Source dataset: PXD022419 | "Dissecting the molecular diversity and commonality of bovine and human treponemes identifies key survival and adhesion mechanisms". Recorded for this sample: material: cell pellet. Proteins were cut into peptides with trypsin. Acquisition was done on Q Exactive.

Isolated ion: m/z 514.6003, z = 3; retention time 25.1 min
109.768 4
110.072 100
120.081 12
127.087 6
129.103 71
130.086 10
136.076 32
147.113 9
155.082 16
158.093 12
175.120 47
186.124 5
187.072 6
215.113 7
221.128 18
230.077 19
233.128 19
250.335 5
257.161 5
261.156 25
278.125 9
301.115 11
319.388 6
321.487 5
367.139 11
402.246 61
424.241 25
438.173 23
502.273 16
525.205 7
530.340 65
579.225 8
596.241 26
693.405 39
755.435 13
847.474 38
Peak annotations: 175.120 y_1 +R | 402.246 y_4 +GGI | 530.340 y_5 +K | 693.405 y_6 +Y | 847.474 y_8 +GP | 424.241 y_8^2 | 525.205 b_5 | 596.241 b_6 +A | 158.093 y_1-NH3 | 257.161 y_5-NH3^2 | 278.125 b_3-H2O | 127.087 int. GP-CO | 155.082 int. GP | 186.124 int. KG | 187.072 int. DA | 230.077 int. ND | 301.115 int. NDA | 367.139 int. HND | 438.173 int. AHND | 110.072 H immonium | 136.076 Y immonium
Leading candidate: SAHNDAVGPYKGGIR (confidence 99%)
Modified residues: none
Formula: C66H104N22O21
Precursor mass error: +2.9 ppm
Intensity explained: 71%
Bonds covered: 7 of 14
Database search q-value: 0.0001
Protein match: Glutamate dehydrogenase (gluD, A0A0B7GUB4)
Location: 61-75